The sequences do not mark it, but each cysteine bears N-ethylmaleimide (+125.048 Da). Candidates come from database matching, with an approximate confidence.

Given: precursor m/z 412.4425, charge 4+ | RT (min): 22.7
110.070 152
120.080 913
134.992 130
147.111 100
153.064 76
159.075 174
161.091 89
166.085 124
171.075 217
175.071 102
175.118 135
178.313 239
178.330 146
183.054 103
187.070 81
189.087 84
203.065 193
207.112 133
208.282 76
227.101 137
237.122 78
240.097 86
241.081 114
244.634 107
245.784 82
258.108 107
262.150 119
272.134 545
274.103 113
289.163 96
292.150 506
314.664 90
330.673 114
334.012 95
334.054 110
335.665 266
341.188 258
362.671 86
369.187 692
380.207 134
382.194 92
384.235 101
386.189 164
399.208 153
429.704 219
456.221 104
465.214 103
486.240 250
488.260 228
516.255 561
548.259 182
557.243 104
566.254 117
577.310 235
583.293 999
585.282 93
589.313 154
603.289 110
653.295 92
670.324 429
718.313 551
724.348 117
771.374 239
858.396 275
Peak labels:
- y1 +R, 175.118
- y2 +S, 262.150
- y3 +H, 399.208
- y4 +S, 486.240
- y5 +P, 583.293
- y5^2, 292.150
- y6 +S, 670.324
- y6^2, 335.665
- y7 +T, 771.374
- y7^2, 386.189
- y8 +S, 858.396
- y8^2, 429.704
- y11^2 +SDA, 566.254
- b2 +RD, 272.134
- b3 +P, 369.187
- b4 +F, 516.255
- b5 +S, 603.289
- b6 +D, 718.313
- y6-NH3, 653.295
- y9-H2O^2, 456.221
- y11-H2O^2, 557.243
- b5-H2O, 585.282
- a3, 341.188
- a4, 488.260
- int AS, 159.075
- int ST-CO, 161.091
- int ST-H2O, 171.075
- int SD-CO, 175.071
- int DA, 187.070
- int ST, 189.087
- int SD, 203.065
- int SDA, 274.103
- imm H, 110.070
- imm F, 120.080
Best hit: RDPFSDASTSPSHSR
Confidence in the match: confident
PTMs: none | Molecular formula: C67H103N23O26 | Intensity explained: 72% | Bond coverage: 13 of 14 | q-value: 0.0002 | Stretches of unproven order: R1-D2

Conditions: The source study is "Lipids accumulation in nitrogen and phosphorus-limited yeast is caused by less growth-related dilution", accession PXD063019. The study covers Yarrowia lipolytica and Rhodotorula toruloides. Experimental condition: strain: IFO0880; material: cells; method: label-free data-dependent acquisition, Orbitrap Fusion Lumos. Cleaved with trypsin. Fragment ions were generated by HCD.